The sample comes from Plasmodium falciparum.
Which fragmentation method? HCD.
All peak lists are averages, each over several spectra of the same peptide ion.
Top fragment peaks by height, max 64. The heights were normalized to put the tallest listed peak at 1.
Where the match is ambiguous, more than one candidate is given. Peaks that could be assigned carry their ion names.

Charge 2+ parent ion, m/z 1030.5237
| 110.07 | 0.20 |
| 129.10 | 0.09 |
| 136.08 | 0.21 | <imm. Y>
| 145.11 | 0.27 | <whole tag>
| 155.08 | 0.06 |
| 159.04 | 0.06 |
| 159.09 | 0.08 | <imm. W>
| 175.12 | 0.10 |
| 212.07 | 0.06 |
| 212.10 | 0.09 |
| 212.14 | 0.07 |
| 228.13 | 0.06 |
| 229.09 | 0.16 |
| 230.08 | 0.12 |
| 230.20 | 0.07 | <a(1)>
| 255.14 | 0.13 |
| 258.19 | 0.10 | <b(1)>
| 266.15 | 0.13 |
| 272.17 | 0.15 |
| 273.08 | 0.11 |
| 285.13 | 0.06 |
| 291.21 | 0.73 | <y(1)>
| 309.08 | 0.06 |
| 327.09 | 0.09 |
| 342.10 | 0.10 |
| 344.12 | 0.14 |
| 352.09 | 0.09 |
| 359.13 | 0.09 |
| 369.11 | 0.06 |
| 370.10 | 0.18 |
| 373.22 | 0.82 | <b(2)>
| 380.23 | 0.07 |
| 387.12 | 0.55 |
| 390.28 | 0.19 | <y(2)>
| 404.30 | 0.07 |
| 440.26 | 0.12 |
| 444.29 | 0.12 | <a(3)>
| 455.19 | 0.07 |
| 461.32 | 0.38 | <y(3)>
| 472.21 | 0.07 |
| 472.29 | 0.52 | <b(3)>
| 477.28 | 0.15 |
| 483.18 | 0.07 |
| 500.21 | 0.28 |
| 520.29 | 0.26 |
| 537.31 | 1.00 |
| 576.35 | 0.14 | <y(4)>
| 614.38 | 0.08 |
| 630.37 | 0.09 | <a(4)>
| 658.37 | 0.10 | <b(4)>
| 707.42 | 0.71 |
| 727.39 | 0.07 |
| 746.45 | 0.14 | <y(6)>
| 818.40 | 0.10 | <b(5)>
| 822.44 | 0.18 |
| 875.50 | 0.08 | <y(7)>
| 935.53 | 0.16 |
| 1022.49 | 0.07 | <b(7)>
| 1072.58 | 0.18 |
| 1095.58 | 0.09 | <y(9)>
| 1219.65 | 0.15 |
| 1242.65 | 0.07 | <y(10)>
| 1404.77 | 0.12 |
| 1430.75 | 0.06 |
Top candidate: (+144.10)-IDVWC(+57.02)FGYEGIDAVK(+144.10) - 0.99
Molecular formula: C90[13C]6H142N20[15N]2O26S | Intensity explained: 39% | Protein: Eukaryotic translation initiation factor 2 subunit 1 (eIF2alpha, Q8IBH7) | Location: 195-209